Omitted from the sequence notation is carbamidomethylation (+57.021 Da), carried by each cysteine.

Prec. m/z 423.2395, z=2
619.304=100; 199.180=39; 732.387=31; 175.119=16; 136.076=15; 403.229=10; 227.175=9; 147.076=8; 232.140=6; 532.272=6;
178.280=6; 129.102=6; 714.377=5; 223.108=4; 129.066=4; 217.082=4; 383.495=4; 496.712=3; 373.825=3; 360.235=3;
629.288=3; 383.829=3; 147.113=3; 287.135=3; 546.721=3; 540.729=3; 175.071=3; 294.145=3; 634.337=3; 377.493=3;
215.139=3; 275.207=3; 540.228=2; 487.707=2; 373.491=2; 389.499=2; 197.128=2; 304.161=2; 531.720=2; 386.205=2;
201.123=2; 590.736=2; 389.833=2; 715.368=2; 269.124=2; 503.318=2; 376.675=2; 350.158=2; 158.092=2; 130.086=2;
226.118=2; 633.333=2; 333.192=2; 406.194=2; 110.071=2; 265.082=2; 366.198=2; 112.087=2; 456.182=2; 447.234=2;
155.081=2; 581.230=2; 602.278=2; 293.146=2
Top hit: IISELDR (toss-up); else LISELDR (toss-up)
These differ only by I and L, which have the same mass.
Observed mass: 844.464 Da
Ions assigned for the first candidate:
y1 175.119
y3 403.229
y4 532.272
y5 619.304
y6 732.387
b2 227.175
y1-NH3 158.092
y3-NH3 386.205
y5-NH3 602.278
y6-H2O 714.377
y6-NH3 715.368
a2 199.180
int. IS 201.123
int. SE 217.082
imm. R-NH3 112.087

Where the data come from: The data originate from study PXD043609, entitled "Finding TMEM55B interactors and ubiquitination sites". Derived from Homo sapiens. Sample conditions: strain: U2OS; material: cells; genotype: overexpression of TMEM55B-GFP; extract: GFP immunoprecipitation, gel bands. The proteins had been digested by trypsin. Measured on Orbitrap Fusion Lumos (HCD).